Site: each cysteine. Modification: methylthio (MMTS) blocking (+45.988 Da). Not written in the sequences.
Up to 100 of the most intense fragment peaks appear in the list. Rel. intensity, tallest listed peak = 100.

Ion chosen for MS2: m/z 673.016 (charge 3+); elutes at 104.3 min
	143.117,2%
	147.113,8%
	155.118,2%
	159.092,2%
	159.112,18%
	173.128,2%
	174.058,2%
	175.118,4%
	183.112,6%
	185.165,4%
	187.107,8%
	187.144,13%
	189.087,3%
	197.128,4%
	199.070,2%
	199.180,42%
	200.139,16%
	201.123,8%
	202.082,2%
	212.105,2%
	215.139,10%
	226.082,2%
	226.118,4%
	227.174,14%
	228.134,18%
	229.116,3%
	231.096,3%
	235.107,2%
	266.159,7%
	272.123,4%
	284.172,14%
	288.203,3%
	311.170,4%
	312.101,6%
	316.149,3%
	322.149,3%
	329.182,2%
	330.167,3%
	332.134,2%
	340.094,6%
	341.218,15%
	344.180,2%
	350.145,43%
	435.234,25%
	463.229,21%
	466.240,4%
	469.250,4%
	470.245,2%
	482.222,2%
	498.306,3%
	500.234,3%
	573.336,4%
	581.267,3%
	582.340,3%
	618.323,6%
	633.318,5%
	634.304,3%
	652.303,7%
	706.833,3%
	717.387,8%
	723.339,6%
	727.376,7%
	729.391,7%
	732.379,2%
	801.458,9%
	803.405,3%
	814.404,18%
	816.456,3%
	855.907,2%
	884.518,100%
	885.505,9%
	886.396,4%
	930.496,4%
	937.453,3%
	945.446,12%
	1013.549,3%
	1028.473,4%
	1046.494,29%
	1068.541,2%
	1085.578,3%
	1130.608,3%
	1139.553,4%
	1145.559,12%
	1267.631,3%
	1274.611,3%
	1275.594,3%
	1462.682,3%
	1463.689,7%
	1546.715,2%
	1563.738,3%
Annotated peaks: a2 (199.180) | y9 (1046.494) | y7 (814.404) | b3 (341.218) | b2 (227.174) | y2 (284.172) | y8 (945.446) | y10 (1145.559) | y1 (147.113) | y6 (727.376) | y2-H2O (266.159) | y13-NH3++ (723.339) | y9-H2O (1028.473) | int NLT-H2O (311.170) | y14 (1563.738) | y11 (1274.611) | y13 (1462.682) | int TEV (330.167) | y4 (498.306) | y14-NH3 (1546.715) | int NLT (329.182)
Sequence: IINLTSTEVTMSNDTIHK
Certainty: confident, 99%
Modified residues: none
Chemical formula: C85H145N23O31S
Monoisotopic mass: 2016.0198 Da
Share of listed intensity explained: 30%
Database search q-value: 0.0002

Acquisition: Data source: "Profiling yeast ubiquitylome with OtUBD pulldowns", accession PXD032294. The biological material was derived from Saccharomyces cerevisiae. Experimental condition: material: whole cell lysate, affinity pulldown eluate; medium: YPD; time: mid-exponential phase. Protease used: trypsin. The instrument used was Q Exactive.